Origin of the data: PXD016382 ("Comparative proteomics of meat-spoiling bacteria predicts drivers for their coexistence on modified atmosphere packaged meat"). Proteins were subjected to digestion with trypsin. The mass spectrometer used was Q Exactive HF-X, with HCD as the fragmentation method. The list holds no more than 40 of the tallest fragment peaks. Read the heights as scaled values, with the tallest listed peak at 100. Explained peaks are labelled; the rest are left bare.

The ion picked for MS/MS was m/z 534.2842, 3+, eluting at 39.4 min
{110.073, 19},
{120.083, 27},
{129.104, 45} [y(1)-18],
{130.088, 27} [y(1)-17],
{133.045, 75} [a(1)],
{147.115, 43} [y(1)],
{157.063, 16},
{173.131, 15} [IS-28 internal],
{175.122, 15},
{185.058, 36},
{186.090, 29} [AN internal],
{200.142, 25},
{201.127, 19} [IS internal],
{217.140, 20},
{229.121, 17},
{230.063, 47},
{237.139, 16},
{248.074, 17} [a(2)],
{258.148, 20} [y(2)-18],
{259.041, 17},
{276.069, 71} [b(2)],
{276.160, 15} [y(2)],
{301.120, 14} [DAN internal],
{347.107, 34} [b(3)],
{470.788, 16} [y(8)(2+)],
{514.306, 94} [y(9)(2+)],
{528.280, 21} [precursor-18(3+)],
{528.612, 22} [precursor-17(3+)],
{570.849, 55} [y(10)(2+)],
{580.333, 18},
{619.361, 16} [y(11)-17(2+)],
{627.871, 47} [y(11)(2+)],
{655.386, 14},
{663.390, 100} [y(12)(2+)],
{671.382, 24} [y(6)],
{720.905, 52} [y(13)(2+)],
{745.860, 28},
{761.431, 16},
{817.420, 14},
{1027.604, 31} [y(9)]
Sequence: C(+57.02)DANISIRPLGQEK
Confidence in the match: almost certain
Modifications: carbamidomethylation on C1
Chemical formula: C66H113N21O23S
Explained intensity: 72%
Bond coverage: 9 of 13
Protein: Aspartyl/glutamyl-tRNA(Asn/Gln) amidotransferase subunit B (gatB, A0A1D2LXJ6)
Position in protein: 192-205
Protein's organism: Brochothrix thermosphacta
Observed mass: 1599.831 Da
Residues whose order the peaks leave open: I7-R8, P9-Q12